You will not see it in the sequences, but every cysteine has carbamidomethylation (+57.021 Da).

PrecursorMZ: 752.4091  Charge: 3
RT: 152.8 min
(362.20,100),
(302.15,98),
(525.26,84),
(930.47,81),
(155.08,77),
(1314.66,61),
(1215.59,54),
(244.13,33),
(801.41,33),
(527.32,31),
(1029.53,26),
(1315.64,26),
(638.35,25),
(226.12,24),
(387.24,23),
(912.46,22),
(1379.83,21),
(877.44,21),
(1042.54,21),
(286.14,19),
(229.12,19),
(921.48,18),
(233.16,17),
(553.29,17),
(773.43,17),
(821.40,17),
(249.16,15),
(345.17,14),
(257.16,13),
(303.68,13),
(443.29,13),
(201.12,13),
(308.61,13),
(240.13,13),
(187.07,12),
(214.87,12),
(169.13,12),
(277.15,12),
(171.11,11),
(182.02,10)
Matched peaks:
b2	155.08
int. IG	171.11
int. DA	187.07
int. ID-CO	201.12
int. ID	229.12
int. DK	244.13
int. YL-CO	249.16
y2-H2O	257.16
int. YL	277.15
int. GID	286.14
b3	302.15
y3-NH3	345.17
y3	362.20
y4	525.26
y5	638.35
y6	801.41
y7	930.47
y8	1029.53
y18-NH3++	1042.54
y10	1215.59
y11	1314.66
Plausible peptides:
1. GPFIGIDKIVDAVEYLYSQK [good]
Elemental formula: C106H163N23O31 | Monoisotopic mass: 2254.1885 Da | Bonds covered: 10 of 19 | Organism: Mytilus edulis | Neutral mass: 2254.205 Da | Order taken from the database: G1-P2, I4-I9, D11-A12, S18-K20

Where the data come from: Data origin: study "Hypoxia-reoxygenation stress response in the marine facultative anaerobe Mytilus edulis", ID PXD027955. Sample from Mytilus edulis. Recorded for this sample: material: digestive gland mitochondria; extract: phosphoprotein enrichment; treatment: hypoxia-reoxygenation (10 min anoxia, 15 min reoxygenation). Cleavage enzyme: trypsin. Source instrument: Q Exactive.